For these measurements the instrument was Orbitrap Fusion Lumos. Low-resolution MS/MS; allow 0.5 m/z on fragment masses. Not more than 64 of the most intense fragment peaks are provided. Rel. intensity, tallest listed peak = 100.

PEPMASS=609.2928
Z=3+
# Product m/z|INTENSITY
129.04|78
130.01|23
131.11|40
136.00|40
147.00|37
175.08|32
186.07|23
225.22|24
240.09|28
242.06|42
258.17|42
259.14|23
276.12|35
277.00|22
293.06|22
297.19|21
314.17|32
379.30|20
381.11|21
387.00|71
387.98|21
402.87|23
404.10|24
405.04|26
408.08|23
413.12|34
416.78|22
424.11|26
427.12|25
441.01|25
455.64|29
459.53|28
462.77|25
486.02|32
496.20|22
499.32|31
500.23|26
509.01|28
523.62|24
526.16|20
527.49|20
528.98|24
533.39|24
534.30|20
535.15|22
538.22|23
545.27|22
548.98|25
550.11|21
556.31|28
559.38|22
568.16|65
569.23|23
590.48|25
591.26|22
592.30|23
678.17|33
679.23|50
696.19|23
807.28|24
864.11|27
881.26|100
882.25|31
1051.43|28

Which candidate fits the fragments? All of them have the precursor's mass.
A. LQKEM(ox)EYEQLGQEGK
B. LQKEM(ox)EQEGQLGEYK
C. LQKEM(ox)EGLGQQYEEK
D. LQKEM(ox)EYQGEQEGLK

Option C.

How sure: 0.99
Explained peaks: 147.00 y1; 276.12 y2; 405.04 y3; 568.16 y4; 696.19 y5; 881.26 y7; 441.01 y7(2+); 1051.43 y9; 526.16 y9(2+); 242.06 b2; 499.32 b4; 416.78 b7(2+); 129.04 y1-H2O; 679.23 y5-NH3; 807.28 y6-NH3; 136.00 Y immonium; 569.23 y4 13C; 882.25 y7 13C